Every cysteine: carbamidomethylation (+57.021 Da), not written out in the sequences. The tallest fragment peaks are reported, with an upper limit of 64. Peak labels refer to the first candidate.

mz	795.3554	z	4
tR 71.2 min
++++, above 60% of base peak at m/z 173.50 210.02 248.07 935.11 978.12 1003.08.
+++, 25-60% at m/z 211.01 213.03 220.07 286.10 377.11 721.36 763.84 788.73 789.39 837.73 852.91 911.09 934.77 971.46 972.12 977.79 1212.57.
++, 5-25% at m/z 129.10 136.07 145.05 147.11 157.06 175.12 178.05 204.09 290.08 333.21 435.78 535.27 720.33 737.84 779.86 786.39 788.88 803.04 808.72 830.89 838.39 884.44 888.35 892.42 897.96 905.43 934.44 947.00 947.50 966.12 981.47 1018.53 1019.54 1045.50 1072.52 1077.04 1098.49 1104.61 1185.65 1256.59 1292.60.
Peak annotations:
y(25)(3+)+i	935.11
y(26)(3+)+i	978.12
b(2)	248.07
y(24)(3+)	911.09
y(25)(3+)	934.77
y(26)(3+)	977.79
y(21)(2+)	1212.57
y(9)	971.46
b(3)	377.11
y(15)(2+)	852.91
y(22)(3+)	837.73
a(2)	220.07
y(7)	721.36
y(3)	333.21
y(5)	535.27
imm. Y	136.07
y(12)	1292.60
y(1)	147.11
y(14)(2+)	788.88
y(8)	884.44
y(21)(3+)	808.72
y(1)-18	129.10
y(13)(2+)	720.33
y(14)-18(2+)	779.86
y(10)	1072.52
Proposed peptides:
#1 SCEAGYSPSYKEDKHFGYTSYSVSN(+0.98)SVK (prob. 0.98)
PTMs: deamidation on N25
Elemental formula: C139H200N34O50S
Theoretical neutral mass: 3177.3873 Da
Protein's organism: Mus musculus
Neutral mass: 3177.392 Da

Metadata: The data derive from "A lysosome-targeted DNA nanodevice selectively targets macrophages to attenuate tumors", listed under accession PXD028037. Organism of origin: Mus musculus. The digest was prepared with trypsin. How were the spectra acquired? On Orbitrap Fusion Lumos, using HCD.